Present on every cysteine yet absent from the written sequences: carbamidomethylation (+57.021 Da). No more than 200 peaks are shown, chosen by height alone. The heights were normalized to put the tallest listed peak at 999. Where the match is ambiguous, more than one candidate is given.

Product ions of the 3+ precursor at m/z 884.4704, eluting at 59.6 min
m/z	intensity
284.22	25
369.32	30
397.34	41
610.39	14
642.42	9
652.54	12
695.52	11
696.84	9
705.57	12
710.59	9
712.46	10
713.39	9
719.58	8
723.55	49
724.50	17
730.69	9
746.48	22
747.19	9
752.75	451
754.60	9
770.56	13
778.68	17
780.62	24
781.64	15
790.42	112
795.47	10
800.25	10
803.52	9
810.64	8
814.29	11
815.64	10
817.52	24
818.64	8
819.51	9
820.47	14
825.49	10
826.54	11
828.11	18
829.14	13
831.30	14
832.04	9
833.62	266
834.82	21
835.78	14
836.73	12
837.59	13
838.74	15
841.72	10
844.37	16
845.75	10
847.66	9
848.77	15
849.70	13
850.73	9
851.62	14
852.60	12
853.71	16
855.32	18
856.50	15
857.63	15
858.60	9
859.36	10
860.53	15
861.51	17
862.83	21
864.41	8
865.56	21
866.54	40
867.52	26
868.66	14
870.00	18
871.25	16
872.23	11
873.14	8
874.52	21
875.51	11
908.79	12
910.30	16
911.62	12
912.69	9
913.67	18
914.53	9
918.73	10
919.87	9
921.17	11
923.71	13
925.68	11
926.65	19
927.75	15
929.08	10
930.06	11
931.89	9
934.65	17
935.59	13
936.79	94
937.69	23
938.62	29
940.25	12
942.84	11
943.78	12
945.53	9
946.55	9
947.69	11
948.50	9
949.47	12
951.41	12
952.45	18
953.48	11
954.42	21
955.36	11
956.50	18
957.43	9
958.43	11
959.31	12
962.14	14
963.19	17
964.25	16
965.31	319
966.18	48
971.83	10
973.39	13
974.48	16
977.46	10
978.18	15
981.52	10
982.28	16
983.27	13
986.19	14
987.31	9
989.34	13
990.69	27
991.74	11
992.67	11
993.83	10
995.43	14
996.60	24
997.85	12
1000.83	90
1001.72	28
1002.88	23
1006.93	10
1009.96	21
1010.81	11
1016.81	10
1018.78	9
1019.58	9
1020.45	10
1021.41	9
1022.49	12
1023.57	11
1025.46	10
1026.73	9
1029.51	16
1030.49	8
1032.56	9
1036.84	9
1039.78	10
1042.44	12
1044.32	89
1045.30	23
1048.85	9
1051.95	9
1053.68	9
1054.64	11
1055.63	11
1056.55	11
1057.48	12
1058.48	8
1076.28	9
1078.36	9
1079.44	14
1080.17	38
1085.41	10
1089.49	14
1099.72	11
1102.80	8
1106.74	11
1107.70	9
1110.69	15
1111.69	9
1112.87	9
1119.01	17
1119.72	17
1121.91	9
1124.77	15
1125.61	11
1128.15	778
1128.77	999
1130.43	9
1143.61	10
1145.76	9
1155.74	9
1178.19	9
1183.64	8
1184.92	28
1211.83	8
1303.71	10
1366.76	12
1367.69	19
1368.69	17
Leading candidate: VALLPASAGPLTAADFATALSAAMQHR
Est. probability: 90%
Also possible: -
Modified residues: none
Theoretical neutral mass: 2650.3901 Da
Error: -0.3 ppm
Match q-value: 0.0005
Source protein: DAAF9 N-terminal domain-containing protein (CHLRE_11g467556v5, A0A2K3D7A4)
Protein positions: 997-1023
Taxon: Chlamydomonas reinhardtii
Precursor neutral mass: 2650.389 Da
Order not fixed by the main ion series: V1-L3, P5-A6, P10-L11, T12-R27
Peak identities:
936.79	y18^2+
965.31	y19^2+
1000.83	y20^2+
1044.32	y21^2+
1128.15	y23^2+
752.75	y23^3+
1184.92	y24^2+
790.42	y24^3+
284.22	b3
397.34	b4
723.55	b8
780.62	b9
990.69	b11
996.60	b22-H2O^2+
369.32	a4
724.50	b8 iso1
781.64	b9 iso1
991.74	b11 iso1

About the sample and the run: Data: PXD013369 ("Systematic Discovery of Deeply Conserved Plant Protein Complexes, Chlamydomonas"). Taxon: Chlamydomonas reinhardtii. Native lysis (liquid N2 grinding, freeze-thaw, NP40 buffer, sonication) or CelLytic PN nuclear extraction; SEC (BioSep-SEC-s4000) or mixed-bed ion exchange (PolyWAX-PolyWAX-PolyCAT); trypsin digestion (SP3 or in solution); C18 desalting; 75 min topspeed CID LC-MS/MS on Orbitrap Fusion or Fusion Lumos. Recorded for this sample: run type: fraction series; material: whole cells; fraction: 50. The peptides come from proteins digested with trypsin. The fragments were produced by CID. MS2 resolution: low (0.5 m/z tolerance).